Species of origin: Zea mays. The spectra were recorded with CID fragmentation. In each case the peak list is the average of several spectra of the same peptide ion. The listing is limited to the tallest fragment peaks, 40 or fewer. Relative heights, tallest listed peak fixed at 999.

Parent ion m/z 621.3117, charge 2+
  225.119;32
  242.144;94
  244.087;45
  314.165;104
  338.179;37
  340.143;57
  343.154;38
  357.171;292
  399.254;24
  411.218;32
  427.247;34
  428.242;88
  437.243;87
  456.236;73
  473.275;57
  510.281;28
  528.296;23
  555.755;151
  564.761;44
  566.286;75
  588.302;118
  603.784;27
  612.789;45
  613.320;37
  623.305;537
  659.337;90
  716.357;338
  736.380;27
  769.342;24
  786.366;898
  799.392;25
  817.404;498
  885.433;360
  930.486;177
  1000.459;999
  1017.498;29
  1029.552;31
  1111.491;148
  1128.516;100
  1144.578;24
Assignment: LQDVYGEVYR [high, 99%]
Molecular formula: C56H84N14O18; Explained intensity: 71%; Stretches of unproven order: Y9-R10
Labelled peaks: 1000.459 y8; 786.366 y6; 623.305 y5; 885.433 y7; 357.171 b3; 555.755 y9-H2O++; 1111.491 y9-NH3; 1128.516 y9; 242.144 b2; 428.242 a4; 437.243 y3; 566.286 y4; 456.236 b4; 340.143 b3-NH3; 244.087 QD internal; 612.789 precursor-NH3++; 564.761 y9++; 343.154 QDV internal; 338.179 y2; 225.119 b2-NH3; 769.342 y6-NH3